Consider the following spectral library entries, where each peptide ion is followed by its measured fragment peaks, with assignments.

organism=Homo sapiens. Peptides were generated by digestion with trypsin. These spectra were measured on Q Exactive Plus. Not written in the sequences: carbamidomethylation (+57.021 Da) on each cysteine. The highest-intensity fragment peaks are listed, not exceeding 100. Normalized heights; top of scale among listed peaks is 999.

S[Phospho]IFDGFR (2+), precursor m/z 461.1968
120.080 (239) "imm F"
123.531 (63)
126.091 (54)
136.061 (127)
149.023 (67)
151.040 (60)
155.118 (628)
160.923 (60)
167.055 (91)
169.052 (59)
175.119 (70) "y1"
183.113 (98) "b2-H3PO4"
225.042 (119)
227.040 (61)
253.094 (62) "a2"
301.060 (127)
302.185 (65)
315.849 (62)
317.093 (79)
330.180 (108) "b3-H3PO4"
345.879 (58)
359.027 (358)
379.206 (721) "y3"
412.210 (74) "precursor-H3PO4²⁺"
477.216 (67) "y4-NH3"
494.235 (169) "y4"
506.206 (66)
641.304 (999) "y5"
794.003 (166)
Chance of being right: 99%

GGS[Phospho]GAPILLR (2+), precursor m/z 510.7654
136.061 (57)
152.057 (34)
175.118 (75) "y1"
178.761 (17)
183.149 (61) "internal PI-CO"
184.071 (28) "b3-H3PO4"
198.087 (85)
201.123 (19)
211.143 (34) "internal PI"
227.175 (18) "internal IL"
241.092 (87) "b4-H3PO4"
267.106 (19)
280.725 (15)
284.135 (221)
288.201 (17) "y2"
294.119 (20)
306.214 (154) "y5²⁺"
312.129 (326) "b5-H3PO4"
324.227 (27) "internal PIL"
401.286 (105) "y3"
611.421 (999) "y5"
Chance of being right: 99%